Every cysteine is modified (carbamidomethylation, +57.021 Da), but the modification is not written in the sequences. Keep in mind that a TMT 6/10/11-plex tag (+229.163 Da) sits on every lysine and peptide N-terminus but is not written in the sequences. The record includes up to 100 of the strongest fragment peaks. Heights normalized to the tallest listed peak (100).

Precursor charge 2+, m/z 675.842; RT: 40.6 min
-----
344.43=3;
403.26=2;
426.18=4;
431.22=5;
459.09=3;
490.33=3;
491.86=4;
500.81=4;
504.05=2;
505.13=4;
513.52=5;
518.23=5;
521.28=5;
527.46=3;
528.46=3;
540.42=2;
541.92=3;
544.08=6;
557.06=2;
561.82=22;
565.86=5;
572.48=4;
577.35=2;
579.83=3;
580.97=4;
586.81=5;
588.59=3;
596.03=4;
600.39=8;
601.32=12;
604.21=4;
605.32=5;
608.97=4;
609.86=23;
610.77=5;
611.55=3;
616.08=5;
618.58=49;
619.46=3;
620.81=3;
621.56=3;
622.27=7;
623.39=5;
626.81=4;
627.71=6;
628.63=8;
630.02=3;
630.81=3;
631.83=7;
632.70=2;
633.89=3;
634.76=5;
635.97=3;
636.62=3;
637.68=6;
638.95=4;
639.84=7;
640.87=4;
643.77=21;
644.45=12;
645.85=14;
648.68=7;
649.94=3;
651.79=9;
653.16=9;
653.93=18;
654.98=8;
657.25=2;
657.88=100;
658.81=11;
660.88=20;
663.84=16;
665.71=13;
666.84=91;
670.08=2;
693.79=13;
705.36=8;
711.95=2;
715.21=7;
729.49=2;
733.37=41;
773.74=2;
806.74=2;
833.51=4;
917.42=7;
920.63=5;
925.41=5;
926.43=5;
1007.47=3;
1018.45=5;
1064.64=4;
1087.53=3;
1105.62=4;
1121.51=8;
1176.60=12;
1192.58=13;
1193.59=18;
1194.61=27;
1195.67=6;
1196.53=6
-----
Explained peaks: y5 = 521.28 | y6 = 618.58 | y8 = 833.51 | y10 = 1007.47 | b3 = 431.22 | b4 = 518.23 | b5 = 605.32 | b6 = 733.37 | b8 = 917.42 | b9 = 1018.45 | b10 = 1105.62 | b11 = 1176.60 | y6-H2O = 600.39 | y6-NH3 = 601.32 | b10-H2O = 1087.53 | a3 = 403.26 | a4 = 490.33 | a5 = 577.35 | a6 = 705.36 | parent-H2O^2 = 666.84 | y6 iso1 = 619.46
Sequence: GGSSSQPSTSAR, probability 99%
Modifications: only the fixed ones
Chemical formula: C50[13C]4H92N17[15N]O22
Explained intensity: 31%
Cleavages seen: 10 of 11
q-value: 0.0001
Species: Rattus norvegicus

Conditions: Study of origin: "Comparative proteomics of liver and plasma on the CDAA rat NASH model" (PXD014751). The biological material was derived from Rattus norvegicus. Rats were fed a choline-deficient L-amino acid-defined (CDAA) diet with cholesterol to induce NASH or a choline-supplemented (CSAA) control diet, and liver and plasma were profiled by TMT proteomics at 12 weeks to find fibrosis-predictive plasma biomarkers. Healthy and diseased animals were distributed equally across TMT plexes, and the results were integrated with liver RNA-Seq and histology. Recorded for this sample: strain: Han Wistar (RjHan:WI); time: 12 weeks on diet; diet: CDAA and CSAA animals mixed in one TMT plex. Protein cleavage by trypsin. The measurements used Orbitrap Fusion Lumos as the mass spectrometer and CID for fragmentation. Fragment m/z values are accurate only to about 0.5.